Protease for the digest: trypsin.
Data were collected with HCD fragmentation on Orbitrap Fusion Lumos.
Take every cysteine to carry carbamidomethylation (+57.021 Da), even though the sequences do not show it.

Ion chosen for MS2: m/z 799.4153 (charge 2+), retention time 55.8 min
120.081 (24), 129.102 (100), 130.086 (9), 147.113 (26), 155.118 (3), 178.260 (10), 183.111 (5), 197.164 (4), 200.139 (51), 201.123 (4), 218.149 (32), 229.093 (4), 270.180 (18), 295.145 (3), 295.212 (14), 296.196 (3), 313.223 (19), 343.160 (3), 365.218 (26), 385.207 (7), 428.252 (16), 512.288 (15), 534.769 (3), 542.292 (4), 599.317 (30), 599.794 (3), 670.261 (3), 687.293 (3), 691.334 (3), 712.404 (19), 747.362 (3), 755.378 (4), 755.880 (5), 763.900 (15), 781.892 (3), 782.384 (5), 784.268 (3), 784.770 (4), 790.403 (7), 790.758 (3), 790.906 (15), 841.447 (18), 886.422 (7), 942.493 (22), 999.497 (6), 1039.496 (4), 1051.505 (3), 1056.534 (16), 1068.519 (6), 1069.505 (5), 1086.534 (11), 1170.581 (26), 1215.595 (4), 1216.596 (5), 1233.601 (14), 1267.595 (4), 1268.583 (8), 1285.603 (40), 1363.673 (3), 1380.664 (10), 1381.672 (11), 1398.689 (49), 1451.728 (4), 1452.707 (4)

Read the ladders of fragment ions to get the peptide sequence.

Taking the precursor at m/z 799.4153 with its charge of 2+, we get a neutral mass of 1596.816 Da.

Beginning at water plus a proton (19.018), read the y ions from the C-terminus:
y1 147.113: +128.095 = K
y2 218.149: +71.036 = A
y3 365.218: +147.069 = F
y4 512.288: +147.070 = F
y5 599.317: +87.029 = S
y6 712.404: +113.087 = L/I
y7 841.447: +129.043 = E
y8 942.493: +101.046 = T
y9 1056.534: +114.041 = N
y10 1170.581: +114.047 = N
y11 1285.603: +115.022 = D
y12 1398.689: +113.086 = L/I
From the final y ion to the whole peptide (MH+): 199.13 = a gap that may be A + K (this step gives no order)

Start at 1.007 (a proton) and follow the b series from the N-terminus:
b2 200.139: +199.132 = a gap that may be A + K (this step gives no order)
b3 313.223: +113.084 = L/I
b4 428.252: +115.029 = D
b5 542.292: +114.040 = N
b? 886.422: +344.130 = a stretch that the mass alone does not identify
b? 999.497: +113.075 = L/I
b? 1086.534: +87.037 = S
b? 1233.601: +147.067 = F
b? 1380.664: +147.063 = F
MH+ - H2O - last b ion: 199.15 = a gap that may be A + K (this step gives no order)

Putting the steps together: [199.132 Da]LDNNTELSFFAK. This is not a full sequence. Read L as L or I.

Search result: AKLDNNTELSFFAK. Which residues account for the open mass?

199.132 = AK (calculated 199.132)
Total: 1596.815 Da calculated, 1596.816 Da from the precursor.

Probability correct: 99%
Fragment ions: F immonium at 120.08; y(1)-H2O at 129.10; y(1)-NH3 at 130.09; y(1) at 147.11; b(2)-NH3 at 183.11; b(2) at 200.14; y(2)-NH3 at 201.12; y(2) at 218.15; internal NN at 229.09; internal FF at 295.15; b(3)-H2O at 295.21; b(3)-NH3 at 296.20; b(3) at 313.22; internal LDN at 343.16; y(3) at 365.22; b(4) at 428.25; y(4) at 512.29; b(10)-H2O++ at 534.77; b(5) at 542.29; y(5) at 599.32; y(12)-NH3++ at 691.33; y(6) at 712.40; y(13)-NH3++ at 755.38; y(13)-NH3++ M+1 at 755.88; y(13)++ at 763.90; precursor-H2O++ at 790.40; precursor-NH3++ at 790.91; y(7) at 841.45; b(8) at 886.42; y(8) at 942.49; b(9) at 999.50; y(9)-NH3 at 1039.50; y(9) at 1056.53; b(10)-H2O at 1068.52; b(10)-NH3 at 1069.51; b(10) at 1086.53; y(10) at 1170.58; b(11)-H2O at 1215.60; b(11)-NH3 at 1216.60; b(11) at 1233.60; y(11)-H2O at 1267.60; y(11)-NH3 at 1268.58; y(11) at 1285.60; b(12) at 1380.66; y(12)-NH3 at 1381.67; y(12) at 1398.69; b(13) at 1451.73